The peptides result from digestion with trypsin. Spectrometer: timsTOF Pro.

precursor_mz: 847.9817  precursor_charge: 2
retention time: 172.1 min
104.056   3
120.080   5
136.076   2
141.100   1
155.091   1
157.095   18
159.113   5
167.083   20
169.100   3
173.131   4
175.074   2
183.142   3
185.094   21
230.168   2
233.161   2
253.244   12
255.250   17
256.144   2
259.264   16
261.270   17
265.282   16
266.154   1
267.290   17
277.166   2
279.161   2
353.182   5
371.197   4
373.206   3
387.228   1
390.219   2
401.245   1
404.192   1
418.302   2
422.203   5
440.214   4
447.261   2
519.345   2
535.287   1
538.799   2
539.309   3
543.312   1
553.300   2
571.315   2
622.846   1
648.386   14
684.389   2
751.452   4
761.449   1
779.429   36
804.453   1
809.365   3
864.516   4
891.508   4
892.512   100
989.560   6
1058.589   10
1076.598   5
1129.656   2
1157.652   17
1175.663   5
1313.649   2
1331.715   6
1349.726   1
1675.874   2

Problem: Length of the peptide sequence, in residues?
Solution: 13 residues.

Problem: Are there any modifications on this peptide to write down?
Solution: Yes, as follows: a TMTpro tag on the N-terminus.

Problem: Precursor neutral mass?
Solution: Neutral mass: 1693.949 Da; formula: (m/z − 1.00728) × 2.

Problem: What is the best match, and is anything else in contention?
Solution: [+304.2071]-LTEMLPSVSSILT
Confidence in the match: firm, 99%

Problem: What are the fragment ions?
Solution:
mz,ion
418.302,b1+
519.345,b2+
648.386,b3+
779.429,b4+
864.516,a5+
892.512,b5+
989.560,b6+
1058.589,b7-H2O+
1076.598,b7+
1157.652,b8-H2O+
1175.663,b8+
1331.715,b10-H2O+
1349.726,b10+

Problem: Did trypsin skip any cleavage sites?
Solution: None.

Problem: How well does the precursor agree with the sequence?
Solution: The error is -0.5 ppm, given a calculated m/z of 847.9821.